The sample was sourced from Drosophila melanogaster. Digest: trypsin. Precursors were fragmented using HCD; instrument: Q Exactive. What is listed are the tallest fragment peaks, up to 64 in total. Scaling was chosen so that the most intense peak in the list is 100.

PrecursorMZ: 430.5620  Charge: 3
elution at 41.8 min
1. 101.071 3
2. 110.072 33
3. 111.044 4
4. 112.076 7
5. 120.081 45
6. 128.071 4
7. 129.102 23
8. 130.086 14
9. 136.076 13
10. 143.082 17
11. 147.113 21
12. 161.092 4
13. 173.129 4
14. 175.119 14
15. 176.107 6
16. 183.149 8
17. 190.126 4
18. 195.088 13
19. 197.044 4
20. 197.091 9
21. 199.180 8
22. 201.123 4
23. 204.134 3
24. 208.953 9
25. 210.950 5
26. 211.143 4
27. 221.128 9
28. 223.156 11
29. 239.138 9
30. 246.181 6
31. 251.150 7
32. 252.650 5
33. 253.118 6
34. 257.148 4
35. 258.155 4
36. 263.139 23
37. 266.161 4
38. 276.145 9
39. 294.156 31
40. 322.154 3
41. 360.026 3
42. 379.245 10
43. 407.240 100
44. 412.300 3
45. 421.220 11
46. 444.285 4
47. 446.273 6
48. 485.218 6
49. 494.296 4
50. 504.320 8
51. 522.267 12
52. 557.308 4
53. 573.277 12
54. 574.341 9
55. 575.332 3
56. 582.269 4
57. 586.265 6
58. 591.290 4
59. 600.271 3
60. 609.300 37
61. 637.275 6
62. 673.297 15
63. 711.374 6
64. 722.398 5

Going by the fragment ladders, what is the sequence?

Precursor m/z 430.5620, charge 3+, neutral mass 1288.664 Da.

We read the y series from the C-terminus, starting from water plus a proton (19.018):
y1 175.119: +156.101 = R
y2 322.154: +147.035 = M(+15.99)
y3 485.218: +163.064 = Y
y4 586.265: +101.047 = T
y5 673.297: +87.032 = S
Beyond the last y ion, up to the whole peptide (MH+): 616.37 = a gap, not read here

In the b series, reading runs from the N-terminus and begins at a proton (1.007):
b2 195.088: +194.081 = perhaps G + H (order unknown)
b3 294.156: +99.068 = V
b4 407.240: +113.084 = L/I

Joining the ladders at b 407.240 and y 673.297: 210.14 = perhaps L/I + P (order unknown)

These steps get as far as {194.081}VL{210.14}STYM[Oxidation]R, leaving the gaps open. L stands for leucine or isoleucine, which have the same mass.

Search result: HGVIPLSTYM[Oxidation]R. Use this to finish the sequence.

194.081: HG, 194.080 by calculation
210.14: PL, 210.137 by calculation
Calculated mass 1288.660 Da; observed 1288.664 Da.

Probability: 99%
Ions assigned: {"110.072": "imm(H)", "136.076": "imm(Y)", "175.119": "y1", "195.088": "b2", "252.650": "b5++", "258.155": "y2-CH4SO", "266.161": "a3", "276.145": "b3-H2O", "294.156": "b3", "322.154": "y2", "379.245": "a4", "407.240": "b4", "421.220": "y3-CH4SO", "485.218": "y3", "522.267": "y4-CH4SO", "586.265": "y4", "609.300": "y5-CH4SO", "673.297": "y5"}